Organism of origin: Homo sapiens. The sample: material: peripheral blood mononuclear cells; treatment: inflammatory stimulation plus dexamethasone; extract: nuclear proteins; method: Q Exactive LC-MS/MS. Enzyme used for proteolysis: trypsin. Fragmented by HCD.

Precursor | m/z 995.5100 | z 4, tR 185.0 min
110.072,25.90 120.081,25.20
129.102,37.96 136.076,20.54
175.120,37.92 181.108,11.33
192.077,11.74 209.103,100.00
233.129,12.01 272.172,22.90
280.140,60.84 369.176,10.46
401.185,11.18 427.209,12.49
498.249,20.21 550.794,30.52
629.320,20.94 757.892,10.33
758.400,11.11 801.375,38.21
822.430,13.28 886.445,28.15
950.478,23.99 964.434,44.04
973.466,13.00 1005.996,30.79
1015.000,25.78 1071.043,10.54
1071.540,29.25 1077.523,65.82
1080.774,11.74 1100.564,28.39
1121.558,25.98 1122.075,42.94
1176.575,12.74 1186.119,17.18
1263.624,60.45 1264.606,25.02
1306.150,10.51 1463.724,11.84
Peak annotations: y1 175.12, y10 1100.56, y10 2+ 550.79, y14 2+ 757.89, y16 2+ 886.45, y17 2+ 950.48, y19 2+ 1071.04, y20 2+ 1121.56, y23 2+ 1306.15, b2 209.10, b3 280.14, b4 427.21, b5 498.25, y18-NH3 2+ 1006.00, b13-NH3 1463.72, a2 181.11, immonium H 110.07, immonium F 120.08, y14 2+ iso1 758.40, y19 2+ iso1 1071.54
Assignment: AHAFAVQQKEQELQQTLQQEQSVLDQLRGEAEAAR as its M+1 isotope - 65%; AHAFAVQQKEQELQQTLQ[Deamidated]QEQSVLDQLRGEAEAAR - 20%
Species: Homo sapiens | Observed mass: 3978.011 Da (M+1 peak)